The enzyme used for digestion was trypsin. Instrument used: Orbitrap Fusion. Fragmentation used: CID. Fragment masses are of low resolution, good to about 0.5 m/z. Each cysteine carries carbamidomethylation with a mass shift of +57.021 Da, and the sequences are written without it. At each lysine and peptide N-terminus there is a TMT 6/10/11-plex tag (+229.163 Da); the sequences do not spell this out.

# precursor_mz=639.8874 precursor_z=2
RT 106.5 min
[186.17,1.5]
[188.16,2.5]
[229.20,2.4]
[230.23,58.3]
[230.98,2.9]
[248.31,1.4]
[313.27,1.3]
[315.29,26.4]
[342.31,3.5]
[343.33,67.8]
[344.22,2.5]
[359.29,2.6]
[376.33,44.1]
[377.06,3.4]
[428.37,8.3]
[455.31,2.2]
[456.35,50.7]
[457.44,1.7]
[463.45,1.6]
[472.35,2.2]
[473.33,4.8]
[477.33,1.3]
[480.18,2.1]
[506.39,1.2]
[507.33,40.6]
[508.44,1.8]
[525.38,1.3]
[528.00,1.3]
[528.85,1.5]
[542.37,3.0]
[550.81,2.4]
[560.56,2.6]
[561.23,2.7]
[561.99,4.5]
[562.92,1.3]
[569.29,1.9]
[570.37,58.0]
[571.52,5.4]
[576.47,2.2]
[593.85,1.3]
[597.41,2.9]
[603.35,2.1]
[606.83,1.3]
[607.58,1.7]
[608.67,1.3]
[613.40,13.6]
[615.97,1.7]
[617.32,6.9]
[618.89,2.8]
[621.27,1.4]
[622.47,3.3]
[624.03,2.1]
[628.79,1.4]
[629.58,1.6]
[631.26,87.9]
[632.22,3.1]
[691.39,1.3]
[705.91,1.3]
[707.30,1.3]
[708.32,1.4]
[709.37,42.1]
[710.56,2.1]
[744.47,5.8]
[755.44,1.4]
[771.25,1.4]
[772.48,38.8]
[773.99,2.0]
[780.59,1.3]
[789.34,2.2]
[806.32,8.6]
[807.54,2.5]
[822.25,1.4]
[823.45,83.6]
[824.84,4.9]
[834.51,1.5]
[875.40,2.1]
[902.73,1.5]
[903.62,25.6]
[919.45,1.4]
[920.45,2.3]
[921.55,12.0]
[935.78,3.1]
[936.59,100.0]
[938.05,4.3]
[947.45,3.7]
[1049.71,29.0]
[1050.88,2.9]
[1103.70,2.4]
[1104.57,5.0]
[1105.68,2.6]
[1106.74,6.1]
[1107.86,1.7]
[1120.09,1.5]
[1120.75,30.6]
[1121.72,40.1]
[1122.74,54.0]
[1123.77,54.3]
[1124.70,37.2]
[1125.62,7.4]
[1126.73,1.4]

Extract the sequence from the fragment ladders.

A neutral mass of 1277.760 Da follows from the precursor at m/z 639.8874 with charge 2+.

Here is the y series, read from the C-terminus and starting from water plus a proton (19.018):
y1 376.33: +357.31 = K(+229.16)
y2 507.33: +131.00 = M
y4 709.37: +202.04 = tentatively A + M, or D + S, or T + T, order unknown
y5 823.45: +114.08 = N
y6 936.59: +113.14 = L/I
Delta mass, final y ion to intact peptide (MH+): 342.18 = L/I with the terminal +229.16

b ladder (N-terminus first), start = proton (1.007):
b1 343.33: +342.32 = L/I with the terminal +229.16
b2 456.35: +113.02 = L/I
b3 570.37: +114.02 = N
b5 772.48: +202.11 = tentatively A + M, or D + S, or T + T, order unknown
b6 903.62: +131.14 = M
Step from the last b ion to MH+ less water: 357.14 = K(+229.16)

That gives LLN[202.11 Da]MK; these steps do not settle the rest. I and L are not distinguished.

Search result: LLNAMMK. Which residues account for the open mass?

AM accounts for the 202.11 gap (calc. 202.078).
Peptide mass: 1277.761 Da (calculated).

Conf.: fairly confident, 90%
Explained peaks: a1 315.29, b1 343.33, y1-NH3 359.29, y1 376.33, a2 428.37, b2 456.35, b2 iso1 457.44, y2 507.33, y2 iso1 508.44, a3 542.37, b3 570.37, b3 iso1 571.52, a4 613.40, precursor-H2O^2 631.26, y4 709.37, y4 iso1 710.56, a5 744.47, b5 772.48, y5-NH3 806.32, y5 823.45, b6 903.62, y6 936.59